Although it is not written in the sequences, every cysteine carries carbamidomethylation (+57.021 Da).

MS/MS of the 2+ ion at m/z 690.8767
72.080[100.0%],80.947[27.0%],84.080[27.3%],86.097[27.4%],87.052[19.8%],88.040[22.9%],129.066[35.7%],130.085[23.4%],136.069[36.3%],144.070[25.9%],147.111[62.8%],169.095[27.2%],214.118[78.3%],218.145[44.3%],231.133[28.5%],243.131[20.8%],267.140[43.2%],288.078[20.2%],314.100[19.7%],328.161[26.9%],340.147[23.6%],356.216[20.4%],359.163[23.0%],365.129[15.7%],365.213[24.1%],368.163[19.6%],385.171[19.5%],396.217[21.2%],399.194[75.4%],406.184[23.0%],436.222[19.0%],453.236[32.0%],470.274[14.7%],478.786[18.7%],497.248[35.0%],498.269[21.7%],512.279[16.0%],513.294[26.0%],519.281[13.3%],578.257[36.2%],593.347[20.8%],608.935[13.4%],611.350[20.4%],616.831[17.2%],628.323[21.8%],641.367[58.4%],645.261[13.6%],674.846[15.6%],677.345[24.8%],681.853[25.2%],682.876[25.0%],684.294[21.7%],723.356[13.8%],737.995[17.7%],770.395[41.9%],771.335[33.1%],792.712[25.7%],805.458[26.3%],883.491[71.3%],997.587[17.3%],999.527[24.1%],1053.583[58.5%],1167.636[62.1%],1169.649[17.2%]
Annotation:
y1 147.111
y3 365.213
y5 641.367
y6 770.395
y7 883.491
y9 1053.583
y10 1167.636
b2 214.118
b3 328.161
b5 498.269
b6 611.350
y1-NH3 130.085
b4-NH3 368.163
b6-H2O 593.347
b7-NH3 723.356
b9-NH3 999.527
a5 470.274
int ILE 356.216
int ILEY 519.281
V immonium 72.080
K-NH3 immonium 84.080
L/I immonium 86.097
Candidate: VNNGILEYIFAK
Confidence in the match: 0.99
Next best: nothing close
PTMs: none
Explained intensity: 44%
Bond coverage: 7 of 11
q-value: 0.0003
Protein: Tat pathway signal protein (HFX_1249, I3R402)
Measured neutral mass: 1379.739 Da
Order not shown by the fragments: V1-N2, G4-I5, Y8-I9, F10-A11

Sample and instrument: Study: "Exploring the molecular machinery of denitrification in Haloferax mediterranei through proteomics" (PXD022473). Species of origin: Haloferax mediterranei ATCC 33500. Sample details: strain: R-4 (ATCC 33500); material: membrane fraction (detergent micelles); genotype: wild type; treatment: anaerobic with 50 mM nitrate (denitrifying); time: 6 days anaerobic incubation; medium: 20% salt water with 0.5% yeast extract; extract: Triton X-100 solubilised membrane proteins; method: reversed-phase peptide LC, positive ESI QTOF, Auto MS/MS. Digestion of the proteins employed trypsin. Fragmentation type: CID.